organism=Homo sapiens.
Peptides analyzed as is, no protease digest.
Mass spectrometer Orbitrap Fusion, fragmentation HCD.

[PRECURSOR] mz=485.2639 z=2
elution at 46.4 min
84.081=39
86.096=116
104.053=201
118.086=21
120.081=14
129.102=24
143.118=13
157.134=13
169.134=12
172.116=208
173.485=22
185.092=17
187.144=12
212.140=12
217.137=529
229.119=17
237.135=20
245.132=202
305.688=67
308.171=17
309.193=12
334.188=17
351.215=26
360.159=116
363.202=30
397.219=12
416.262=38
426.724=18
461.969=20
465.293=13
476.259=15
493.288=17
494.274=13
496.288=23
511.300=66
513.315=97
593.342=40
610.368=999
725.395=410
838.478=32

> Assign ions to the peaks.
118.086 = y1 +V, 416.262 = y4 +RAA, 513.315 = y5 +P, 610.368 = y6 +P, 305.688 = y6 2+, 725.395 = y7 +D, 363.202 = y7 2+, 838.478 = y8 +I, 245.132 = b2 +MI, 360.159 = b3 +D, 426.724 = b8 2+, 496.288 = y5-NH3, 593.342 = y6-NH3, 217.137 = a2, 476.259 = precursor-H2O 2+, 229.119 = ID internal, 351.215 = PPR internal, 493.288 = PPRAA internal, 86.096 = imm(L/I), 104.053 = imm(M)

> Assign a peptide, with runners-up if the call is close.
1) MIDPPRAAV 99%

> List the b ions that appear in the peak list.
b2, b3 and b8.

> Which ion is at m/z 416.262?
At m/z 416.262: y4, corresponding to the last 4 residues (RAAV), charge 1+.

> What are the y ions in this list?
y1, y4, y5, y6, y7 and y8.